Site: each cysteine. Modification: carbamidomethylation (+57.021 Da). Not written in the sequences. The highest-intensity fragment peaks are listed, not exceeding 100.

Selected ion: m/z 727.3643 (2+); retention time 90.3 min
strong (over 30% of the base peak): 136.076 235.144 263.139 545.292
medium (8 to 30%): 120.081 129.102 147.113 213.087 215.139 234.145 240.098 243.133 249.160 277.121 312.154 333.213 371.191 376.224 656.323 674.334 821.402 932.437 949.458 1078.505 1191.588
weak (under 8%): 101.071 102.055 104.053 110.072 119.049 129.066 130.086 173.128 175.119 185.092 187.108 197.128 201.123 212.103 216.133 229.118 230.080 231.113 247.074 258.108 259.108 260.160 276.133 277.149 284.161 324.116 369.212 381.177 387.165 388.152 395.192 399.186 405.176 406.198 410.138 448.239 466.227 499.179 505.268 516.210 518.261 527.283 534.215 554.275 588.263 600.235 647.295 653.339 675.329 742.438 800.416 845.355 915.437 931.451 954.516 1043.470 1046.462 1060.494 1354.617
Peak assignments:
  147.113 y_1
  234.145 y_2
  333.213 y_3
  448.239 y_4
  545.292 y_5
  674.334 y_6
  821.402 y_7
  949.458 y_8
  1078.505 y_9
  1191.588 y_10
  263.139 b_2
  376.224 b_3
  505.268 b_4
  129.102 y_1-18
  130.086 y_1-17
  216.133 y_2-18
  527.283 y_5-18
  656.323 y_6-18
  931.451 y_8-18
  932.437 y_8-17
  466.227 y_8-18^2
  1060.494 y_9-18
  235.144 a_2
  185.092 int PD-28
  187.108 int VS
  213.087 int PD
  215.139 int IE-28
  240.098 int EQ-18
  243.133 int IE
  258.108 int EQ
  276.133 int QF
  312.154 int PDV
  371.191 int IEQ
  387.165 int EQF-18
  399.186 int PDVS
  405.176 int EQF
  406.198 int YIE
  518.261 int IEQF
  534.215 int EQFE
  101.071 imm. Q
  102.055 imm. E
  120.081 imm. F
  136.076 imm. Y
Peptide: VYIEQFEPDVSK
Est. probability: 0.99
Mods: none | Chemical formula: C67H100N14O22 | Calculated mass: 1452.7137 Da | Intensity explained: 84% | Cleavages seen: 10 of 11 | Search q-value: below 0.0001 | Residues whose order the peaks leave open: V1-Y2

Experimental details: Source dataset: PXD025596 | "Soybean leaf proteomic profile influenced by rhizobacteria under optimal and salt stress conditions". Taxonomy: Glycine max. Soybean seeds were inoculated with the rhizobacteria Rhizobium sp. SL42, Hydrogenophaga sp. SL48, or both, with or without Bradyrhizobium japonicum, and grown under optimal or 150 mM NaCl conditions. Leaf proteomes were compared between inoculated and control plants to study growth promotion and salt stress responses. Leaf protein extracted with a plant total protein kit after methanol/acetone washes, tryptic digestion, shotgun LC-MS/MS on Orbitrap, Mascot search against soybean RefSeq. Recorded for this sample: material: leaf; setting: growth chamber, vermiculite; time: 28 days after planting. The peptides come from proteins digested with trypsin. MS/MS acquired on Q Exactive HF.